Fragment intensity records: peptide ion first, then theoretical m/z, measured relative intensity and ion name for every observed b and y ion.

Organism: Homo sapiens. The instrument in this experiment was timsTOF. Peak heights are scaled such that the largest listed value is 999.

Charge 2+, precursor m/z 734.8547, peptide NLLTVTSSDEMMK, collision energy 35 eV
-----
- {228.134, 424} [b2]
- {278.153, 112} [y2]
- {341.218, 594} [b3]
- {409.194, 87} [y3]
- {442.266, 316} [b4]
- {538.236, 255} [y4]
- {541.334, 212} [b5]
- {642.382, 149} [b6]
- {653.263, 195} [y5]
- {729.414, 112} [b7]
- {740.295, 218} [y6]
- {827.327, 558} [y7]
- {928.375, 999} [y8]
- {931.473, 129} [b9]
- {1027.443, 472} [y9]
- {1060.516, 118} [b10]
- {1128.491, 791} [y10]
- {1191.556, 56} [b11]
- {1241.575, 233} [y11]
- {1322.597, 127} [b12]
-----

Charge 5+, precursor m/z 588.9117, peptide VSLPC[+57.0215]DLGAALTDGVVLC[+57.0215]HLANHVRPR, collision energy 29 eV
-----
- {481.786, 567} [y8²⁺]
- {550.315, 892} [y9²⁺]
- {630.331, 573} [y10²⁺]
- {672.302, 387} [b6]
- {686.873, 999} [y11²⁺]
- {736.407, 662} [y12²⁺]
- {785.386, 225} [b7]
- {785.941, 595} [y13²⁺]
- {814.452, 668} [y14²⁺]
- {842.408, 354} [b8]
- {871.965, 483} [y15²⁺]
- {913.445, 645} [b9]
- {922.489, 258} [y16²⁺]
- {962.564, 152} [y8]
- {979.031, 460} [y17²⁺]
- {984.482, 432} [b10]
-----

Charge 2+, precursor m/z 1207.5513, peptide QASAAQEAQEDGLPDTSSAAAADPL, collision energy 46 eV
-----
- {229.155, 798} [y2]
- {344.182, 760} [y3]
- {486.256, 999} [y5]
- {557.293, 550} [y6]
- {757.348, 431} [b8]
- {1014.449, 559} [b10]
- {1115.521, 697} [y12]
- {1299.581, 422} [b13]
-----

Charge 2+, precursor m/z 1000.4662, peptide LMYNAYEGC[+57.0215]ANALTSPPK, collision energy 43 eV
-----
- {341.218, 797} [y3]
- {408.195, 423} [b3]
- {428.250, 768} [y4]
- {522.238, 922} [b4]
- {593.275, 817} [b5]
- {756.339, 999} [b6]
- {827.462, 884} [y8]
- {898.499, 577} [y9]
- {1115.551, 346} [y11]
- {1173.470, 817} [b10]
- {1244.594, 269} [y12]
- {1471.634, 864} [b13]
-----

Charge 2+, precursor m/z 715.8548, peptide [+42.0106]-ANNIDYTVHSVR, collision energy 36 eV
-----
- {361.219, 488} [y3]
- {498.278, 500} [y4]
- {698.394, 999} [y6]
- {834.363, 606} [b7]
- {861.458, 714} [y7]
- {976.485, 547} [y8]
- {1089.569, 749} [y9]
- {1203.612, 500} [y10]
- {1317.655, 797} [y11]
-----

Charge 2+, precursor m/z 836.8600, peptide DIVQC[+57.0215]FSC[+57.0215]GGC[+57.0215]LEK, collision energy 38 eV
-----
- {229.118, 999} [b2]
- {276.155, 955} [y2]
- {328.187, 628} [b3]
- {389.239, 592} [y3]
- {456.245, 575} [b4]
- {549.270, 946} [y4]
- {606.292, 681} [y5]
- {616.276, 840} [b5]
- {663.313, 513} [y6]
- {763.344, 433} [b6]
- {823.344, 336} [y7]
- {850.376, 327} [b7]
- {910.376, 610} [y8]
- {1057.444, 681} [y9]
- {1217.475, 345} [y10]
- {1345.533, 469} [y11]
- {1397.565, 283} [b12]
-----

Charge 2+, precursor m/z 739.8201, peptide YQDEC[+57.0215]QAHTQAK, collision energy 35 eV
-----
- {584.315, 999} [y5]
- {655.352, 869} [y6]
- {696.229, 594} [b5]
- {783.411, 652} [y7]
- {824.288, 695} [b6]
- {1133.432, 767} [b9]
- {1187.511, 825} [y10]
- {1261.490, 927} [b10]
- {1332.527, 767} [b11]
-----

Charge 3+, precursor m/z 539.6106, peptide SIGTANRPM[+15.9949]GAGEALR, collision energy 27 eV
-----
- {201.123, 106} [b2]
- {258.145, 74} [b3]
- {359.193, 81} [b4]
- {359.240, 73} [y3]
- {430.230, 85} [b5]
- {459.229, 119} [y9²⁺]
- {472.735, 75} [b9²⁺]
- {536.764, 75} [b11²⁺]
- {537.280, 192} [y10²⁺]
- {545.304, 99} [y5]
- {594.301, 142} [y11²⁺]
- {616.341, 55} [y6]
- {629.820, 329} [y12²⁺]
- {673.363, 72} [y7]
- {680.344, 208} [y13²⁺]
- {700.374, 106} [b7]
- {708.854, 999} [y14²⁺]
- {765.396, 83} [y15²⁺]
- {917.451, 46} [y9]
-----

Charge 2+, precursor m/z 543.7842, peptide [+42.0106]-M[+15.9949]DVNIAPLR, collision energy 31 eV
-----
- {288.203, 91} [y2]
- {305.080, 160} [b2]
- {385.256, 527} [y3]
- {404.149, 163} [b3]
- {456.293, 999} [y4]
- {518.192, 96} [b4]
- {569.377, 288} [y5]
- {631.276, 217} [b5]
- {683.420, 499} [y6]
- {702.313, 252} [b6]
- {782.488, 260} [y7]
- {799.365, 91} [b7]
- {897.515, 393} [y8]
-----

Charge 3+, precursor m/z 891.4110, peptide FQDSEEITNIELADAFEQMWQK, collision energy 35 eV
-----
- {275.171, 926} [y2]
- {391.161, 832} [b3]
- {461.251, 774} [y3]
- {534.253, 688} [y8²⁺]
- {591.766, 999} [y9²⁺]
- {592.291, 449} [y4]
- {683.827, 514} [y11²⁺]
- {720.350, 550} [y5]
- {736.278, 500} [b6]
- {804.890, 594} [y13²⁺]
- {849.362, 340} [b7]
- {849.392, 652} [y6]
- {950.410, 261} [b8]
- {996.461, 420} [y7]
- {1033.499, 934} [y17²⁺]
- {1064.453, 434} [b9]
- {1067.498, 261} [y8]
- {1141.536, 413} [y19²⁺]
- {1177.537, 427} [b10]
- {1182.525, 955} [y9]
- {1253.562, 289} [y10]
- {1306.580, 579} [b11]
- {1366.646, 261} [y11]
- {1419.664, 347} [b12]
- {1495.689, 449} [y12]
-----

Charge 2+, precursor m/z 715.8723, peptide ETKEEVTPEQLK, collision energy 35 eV
-----
- {260.197, 535} [y2]
- {359.193, 400} [b3]
- {388.255, 354} [y3]
- {488.235, 658} [b4]
- {517.298, 309} [y4]
- {614.351, 329} [y5]
- {617.278, 658} [b5]
- {715.398, 625} [y6]
- {716.346, 593} [b6]
- {814.467, 400} [y7]
- {817.394, 831} [b7]
- {943.509, 999} [y8]
- {1072.552, 187} [y9]
- {1171.548, 297} [b10]
- {1200.647, 342} [y10]
- {1284.632, 239} [b11]
-----

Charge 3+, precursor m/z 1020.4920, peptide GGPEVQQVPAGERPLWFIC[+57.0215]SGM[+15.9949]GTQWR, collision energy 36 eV
-----
- {341.146, 291} [b4]
- {440.214, 557} [b5]
- {489.257, 276} [y3]
- {568.273, 416} [b6]
- {647.326, 801} [y5]
- {696.331, 708} [b7]
- {772.842, 661} [y12²⁺]
- {795.400, 453} [b8]
- {851.439, 702} [b16²⁺]
- {877.911, 713} [y14²⁺]
- {924.973, 338} [b17²⁺]
- {938.415, 416} [y8]
- {955.961, 270} [y15²⁺]
- {981.515, 583} [b18²⁺]
- {1020.483, 999} [y16²⁺]
- {1020.511, 270} [b11]
- {1048.993, 245} [y17²⁺]
- {1084.512, 489} [y18²⁺]
- {1098.446, 578} [y9]
- {1133.038, 193} [y19²⁺]
- {1133.557, 421} [b21²⁺]
- {1182.572, 338} [y20²⁺]
- {1246.602, 458} [y21²⁺]
- {1310.631, 677} [y22²⁺]
-----

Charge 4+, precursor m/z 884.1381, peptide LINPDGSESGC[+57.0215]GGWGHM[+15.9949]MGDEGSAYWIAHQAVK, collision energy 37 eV
-----
- {227.175, 999} [b2]
- {317.218, 392} [y3]
- {341.218, 406} [b3]
- {383.732, 504} [y7²⁺]
- {445.277, 500} [y4]
- {476.772, 635} [y8²⁺]
- {553.298, 401} [b5]
- {558.303, 546} [y9²⁺]
- {582.336, 205} [y5]
- {610.320, 280} [b6]
- {653.373, 397} [y6]
- {665.849, 509} [y12²⁺]
- {697.352, 425} [b7]
- {730.370, 290} [y13²⁺]
- {766.457, 318} [y7]
- {816.394, 397} [y15²⁺]
- {826.394, 299} [b8]
- {881.914, 635} [y16²⁺]
- {913.426, 574} [b9]
- {952.536, 159} [y8]
- {955.432, 934} [y17²⁺]
- {1023.962, 696} [y18²⁺]
- {1145.512, 425} [y20²⁺]
- {1174.454, 471} [b23²⁺]
- {1330.690, 458} [y12]
- {1354.576, 224} [y25²⁺]
-----